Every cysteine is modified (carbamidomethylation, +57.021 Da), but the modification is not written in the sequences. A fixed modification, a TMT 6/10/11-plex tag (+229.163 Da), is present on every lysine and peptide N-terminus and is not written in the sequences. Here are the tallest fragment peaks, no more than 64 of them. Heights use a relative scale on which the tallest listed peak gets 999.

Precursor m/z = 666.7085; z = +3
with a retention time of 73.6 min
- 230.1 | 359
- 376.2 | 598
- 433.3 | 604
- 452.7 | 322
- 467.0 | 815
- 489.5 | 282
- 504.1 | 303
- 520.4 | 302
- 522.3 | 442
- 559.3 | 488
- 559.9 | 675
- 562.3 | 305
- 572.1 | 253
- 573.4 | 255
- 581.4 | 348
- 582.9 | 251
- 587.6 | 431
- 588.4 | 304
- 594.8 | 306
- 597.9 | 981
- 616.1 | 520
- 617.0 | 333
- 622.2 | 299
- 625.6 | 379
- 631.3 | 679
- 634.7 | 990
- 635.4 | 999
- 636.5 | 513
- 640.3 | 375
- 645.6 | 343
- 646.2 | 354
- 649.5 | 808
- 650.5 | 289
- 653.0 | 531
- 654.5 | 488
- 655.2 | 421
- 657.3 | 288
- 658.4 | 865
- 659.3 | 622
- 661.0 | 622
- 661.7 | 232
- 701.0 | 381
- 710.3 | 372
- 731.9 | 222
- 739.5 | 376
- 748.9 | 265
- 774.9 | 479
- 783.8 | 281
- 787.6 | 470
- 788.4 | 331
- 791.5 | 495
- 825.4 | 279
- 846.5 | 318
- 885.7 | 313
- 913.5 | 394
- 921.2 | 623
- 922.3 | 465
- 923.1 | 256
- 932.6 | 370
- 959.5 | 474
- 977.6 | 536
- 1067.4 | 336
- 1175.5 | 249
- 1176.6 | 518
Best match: KESEPGSSASFGK [0.98]
Modifications: only the fixed ones
Elemental formula: C79[13C]12H147N18[15N]3O28
Theoretical neutral mass: 1997.1038 Da
Bond coverage: 6 of 12
From protein: mRNA-capping enzyme (RNGTT, O60942)
Organism: Homo sapiens
Neutral mass: 1997.104 Da
Order not fixed by the main ion series: K1-E4, P5-S7, A9-S10
Fragment ions: 376.2 -> y1 | 433.3 -> y2 | 467.0 -> b4²⁺ | 562.3 -> y3-H2O | 587.6 -> b7²⁺ or b1 | 622.2 -> b8-H2O²⁺ or b8-NH3²⁺ | 631.3 -> b8²⁺ | 657.3 -> b9-H2O²⁺ | 661.0 -> precursor-H2O³⁺ | 710.3 -> b10²⁺ | 783.8 -> b11²⁺ | 825.4 -> y6 | 932.6 -> b4

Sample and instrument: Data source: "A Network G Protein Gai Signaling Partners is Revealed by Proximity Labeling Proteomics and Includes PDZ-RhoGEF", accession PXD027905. The analysed material came from Homo sapiens. Reduction with DTT, chloroacetamide alkylation, trypsin digestion, C18 desalting, TMT10plex labeling, pooled, high-pH reversed-phase fractionation into 8 fractions; nano-LC C18 50 cm, Orbitrap Fusion, multinotch SPS-MS3 quantitation. The digesting enzyme was trypsin. The measurements used Orbitrap Fusion as the mass spectrometer and CID for fragmentation. Expect fragment mass errors of up to 0.5 m/z.